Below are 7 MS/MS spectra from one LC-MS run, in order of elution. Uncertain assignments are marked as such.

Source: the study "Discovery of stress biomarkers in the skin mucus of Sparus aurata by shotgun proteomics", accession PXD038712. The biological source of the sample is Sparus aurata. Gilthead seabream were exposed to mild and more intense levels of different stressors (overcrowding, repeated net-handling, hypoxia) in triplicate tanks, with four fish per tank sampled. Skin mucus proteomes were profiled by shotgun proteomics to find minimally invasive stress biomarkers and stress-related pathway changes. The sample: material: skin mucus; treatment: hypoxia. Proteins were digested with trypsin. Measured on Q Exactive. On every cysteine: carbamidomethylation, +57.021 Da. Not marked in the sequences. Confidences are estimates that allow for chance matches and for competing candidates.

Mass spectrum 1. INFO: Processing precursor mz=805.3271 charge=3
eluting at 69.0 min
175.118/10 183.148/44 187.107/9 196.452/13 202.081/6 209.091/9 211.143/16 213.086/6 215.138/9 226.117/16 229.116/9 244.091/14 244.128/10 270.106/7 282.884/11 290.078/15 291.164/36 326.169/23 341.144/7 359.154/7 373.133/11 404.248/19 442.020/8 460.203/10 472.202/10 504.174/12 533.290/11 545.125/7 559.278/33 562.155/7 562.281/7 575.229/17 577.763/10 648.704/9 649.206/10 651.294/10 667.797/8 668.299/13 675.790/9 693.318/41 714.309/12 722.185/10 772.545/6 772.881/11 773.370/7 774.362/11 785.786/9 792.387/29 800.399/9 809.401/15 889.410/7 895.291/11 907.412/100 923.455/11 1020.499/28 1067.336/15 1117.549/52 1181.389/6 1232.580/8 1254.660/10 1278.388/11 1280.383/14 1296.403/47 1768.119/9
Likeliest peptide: DKDTDCCGDNDPIDVCEIGSK as its M+1 isotope
Confidence: 0.90
Cleavages seen: 15 of 20
Assigned peaks: 183.148 PI-CO internal | 211.143 PI internal | 213.086 DP internal | 226.117 b2-H2O+ | 229.116 ID internal | 244.128 b2+ | 290.078 CE internal | 291.164 y3+ | 326.169 DPI internal | 341.144 b3-H2O+ | 359.154 b3+ | 404.248 y4+ | 460.203 b4+ | 504.174 DVCE internal | 533.290 y5+ | 559.278 y10++ | 575.229 b5+ | 648.704 b11++ | 649.206 b11++ isotope | 693.318 y6+ | 714.309 PIDVCE internal | 792.387 y7+ | 889.410 y8-H2O+ | 895.291 b7+ | 907.412 y8+ | 1020.499 y9+ | 1067.336 b9+ | 1117.549 y10+ | 1232.580 y11+ | 1278.388 b11-H2O+ | 1296.403 b11+

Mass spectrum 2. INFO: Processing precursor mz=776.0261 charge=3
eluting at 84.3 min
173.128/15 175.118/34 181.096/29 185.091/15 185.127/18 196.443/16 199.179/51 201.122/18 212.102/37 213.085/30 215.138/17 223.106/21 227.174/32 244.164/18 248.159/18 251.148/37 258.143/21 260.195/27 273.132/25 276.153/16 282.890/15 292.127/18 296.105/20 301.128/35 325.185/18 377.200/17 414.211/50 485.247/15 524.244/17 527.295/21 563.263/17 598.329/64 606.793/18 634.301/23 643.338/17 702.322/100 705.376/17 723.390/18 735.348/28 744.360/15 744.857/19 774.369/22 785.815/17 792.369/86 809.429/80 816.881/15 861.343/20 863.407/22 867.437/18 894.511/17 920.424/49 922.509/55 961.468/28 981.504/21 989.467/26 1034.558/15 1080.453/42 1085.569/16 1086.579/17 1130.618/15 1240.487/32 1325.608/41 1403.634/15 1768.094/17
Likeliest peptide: unassigned

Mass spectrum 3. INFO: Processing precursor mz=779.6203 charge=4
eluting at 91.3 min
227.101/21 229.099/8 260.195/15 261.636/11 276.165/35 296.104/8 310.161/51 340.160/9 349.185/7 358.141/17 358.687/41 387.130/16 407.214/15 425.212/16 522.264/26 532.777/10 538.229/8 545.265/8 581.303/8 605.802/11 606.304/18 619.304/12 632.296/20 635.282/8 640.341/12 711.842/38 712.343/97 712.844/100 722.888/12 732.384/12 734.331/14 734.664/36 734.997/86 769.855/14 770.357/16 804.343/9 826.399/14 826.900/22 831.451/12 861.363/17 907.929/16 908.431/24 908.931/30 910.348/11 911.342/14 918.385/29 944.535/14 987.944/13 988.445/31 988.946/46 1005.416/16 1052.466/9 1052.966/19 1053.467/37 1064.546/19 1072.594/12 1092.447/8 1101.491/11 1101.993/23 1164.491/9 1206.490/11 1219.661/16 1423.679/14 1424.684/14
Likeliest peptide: none found

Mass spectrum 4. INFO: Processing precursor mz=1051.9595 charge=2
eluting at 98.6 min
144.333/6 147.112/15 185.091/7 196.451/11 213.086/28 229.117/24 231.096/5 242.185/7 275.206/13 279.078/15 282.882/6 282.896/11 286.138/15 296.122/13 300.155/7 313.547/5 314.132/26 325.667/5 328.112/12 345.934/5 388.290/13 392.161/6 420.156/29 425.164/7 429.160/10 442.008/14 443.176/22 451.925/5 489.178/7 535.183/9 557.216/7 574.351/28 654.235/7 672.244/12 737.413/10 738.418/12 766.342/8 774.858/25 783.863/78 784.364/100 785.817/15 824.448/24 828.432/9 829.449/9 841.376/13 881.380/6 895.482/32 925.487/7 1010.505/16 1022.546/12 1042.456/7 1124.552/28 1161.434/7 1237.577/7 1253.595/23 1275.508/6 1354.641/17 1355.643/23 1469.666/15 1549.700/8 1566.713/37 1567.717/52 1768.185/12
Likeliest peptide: unknown

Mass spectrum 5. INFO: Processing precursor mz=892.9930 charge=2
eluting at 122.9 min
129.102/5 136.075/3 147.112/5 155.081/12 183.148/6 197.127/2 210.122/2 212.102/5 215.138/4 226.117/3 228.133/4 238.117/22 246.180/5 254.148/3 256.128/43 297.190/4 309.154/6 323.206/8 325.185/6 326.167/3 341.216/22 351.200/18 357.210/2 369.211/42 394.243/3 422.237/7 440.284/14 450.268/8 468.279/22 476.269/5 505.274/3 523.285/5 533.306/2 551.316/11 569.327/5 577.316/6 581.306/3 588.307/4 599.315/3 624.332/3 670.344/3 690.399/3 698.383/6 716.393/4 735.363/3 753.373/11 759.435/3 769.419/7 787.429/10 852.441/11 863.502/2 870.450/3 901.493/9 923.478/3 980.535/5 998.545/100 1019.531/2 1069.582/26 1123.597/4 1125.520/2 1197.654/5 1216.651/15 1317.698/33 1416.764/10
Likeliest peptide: no peptide assigned

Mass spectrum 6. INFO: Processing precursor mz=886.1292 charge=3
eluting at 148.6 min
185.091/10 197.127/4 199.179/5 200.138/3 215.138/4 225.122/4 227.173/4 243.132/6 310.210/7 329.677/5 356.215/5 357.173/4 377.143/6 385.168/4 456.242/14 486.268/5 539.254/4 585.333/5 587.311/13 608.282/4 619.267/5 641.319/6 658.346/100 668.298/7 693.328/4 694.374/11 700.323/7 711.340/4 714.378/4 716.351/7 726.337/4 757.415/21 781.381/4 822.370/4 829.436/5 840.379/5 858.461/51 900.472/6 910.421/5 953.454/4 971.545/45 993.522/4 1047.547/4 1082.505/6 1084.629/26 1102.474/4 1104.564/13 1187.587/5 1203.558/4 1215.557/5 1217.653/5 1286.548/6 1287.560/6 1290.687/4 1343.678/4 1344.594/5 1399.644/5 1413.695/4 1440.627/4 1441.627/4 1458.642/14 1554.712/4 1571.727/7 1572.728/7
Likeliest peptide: unidentified

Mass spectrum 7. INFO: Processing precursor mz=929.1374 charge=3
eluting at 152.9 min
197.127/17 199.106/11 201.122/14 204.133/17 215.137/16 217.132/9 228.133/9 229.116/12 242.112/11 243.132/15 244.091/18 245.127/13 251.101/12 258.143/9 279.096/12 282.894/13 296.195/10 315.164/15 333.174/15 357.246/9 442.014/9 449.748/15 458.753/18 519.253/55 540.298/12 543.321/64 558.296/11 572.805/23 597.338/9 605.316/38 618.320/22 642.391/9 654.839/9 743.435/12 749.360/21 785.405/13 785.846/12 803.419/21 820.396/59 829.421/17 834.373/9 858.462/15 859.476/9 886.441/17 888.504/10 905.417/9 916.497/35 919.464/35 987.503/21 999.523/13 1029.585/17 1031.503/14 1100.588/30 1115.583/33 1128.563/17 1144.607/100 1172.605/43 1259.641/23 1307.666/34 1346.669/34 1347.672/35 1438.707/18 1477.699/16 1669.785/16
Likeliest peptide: no peptide assigned